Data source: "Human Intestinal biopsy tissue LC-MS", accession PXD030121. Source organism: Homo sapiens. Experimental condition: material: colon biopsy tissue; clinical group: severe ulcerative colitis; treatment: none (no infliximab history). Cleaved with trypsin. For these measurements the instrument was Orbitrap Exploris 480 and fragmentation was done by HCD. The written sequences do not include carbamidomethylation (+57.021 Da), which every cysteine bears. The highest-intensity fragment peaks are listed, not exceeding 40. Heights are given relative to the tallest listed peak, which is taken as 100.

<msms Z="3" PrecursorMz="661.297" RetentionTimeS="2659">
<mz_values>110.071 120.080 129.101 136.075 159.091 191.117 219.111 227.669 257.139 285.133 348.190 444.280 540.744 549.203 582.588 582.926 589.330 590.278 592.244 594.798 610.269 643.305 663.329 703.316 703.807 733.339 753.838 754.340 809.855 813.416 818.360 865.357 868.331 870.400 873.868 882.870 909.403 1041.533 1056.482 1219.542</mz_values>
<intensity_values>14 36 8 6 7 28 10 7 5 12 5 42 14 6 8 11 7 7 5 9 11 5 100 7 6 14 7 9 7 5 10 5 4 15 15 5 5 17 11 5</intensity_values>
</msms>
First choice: AFQETWYWHGDVNSNK (very high)
Modifications: none
Molecular formula: C91H120N24O27
Matched intensity: 44%
Bond coverage: 9 of 15
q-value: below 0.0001
Protein match: Lysyl oxidase homolog 2 (LOXL2, Q9Y4K0)
Location: 488-503
Observed mass: 1980.869 Da
Peptide ends: one end was not made by the enzyme
Residues the ladder does not order: A1-F2, G10-N13, S14-K16
Peak identities: 110.071 immonium H | 120.080 immonium F | 129.101 y1-H2O | 136.075 immonium Y | 159.091 immonium W | 191.117 a2 | 219.111 b2 | 348.190 y3 | 610.269 y10²⁺ | 703.316 y11²⁺ | 733.339 y7 | 753.838 y12²⁺ | 754.340 y12²⁺ isotope | 809.855 y13-NH3²⁺ | 818.360 y13²⁺ | 870.400 y8 | 873.868 y14-NH3²⁺ | 1056.482 y9 | 1219.542 y10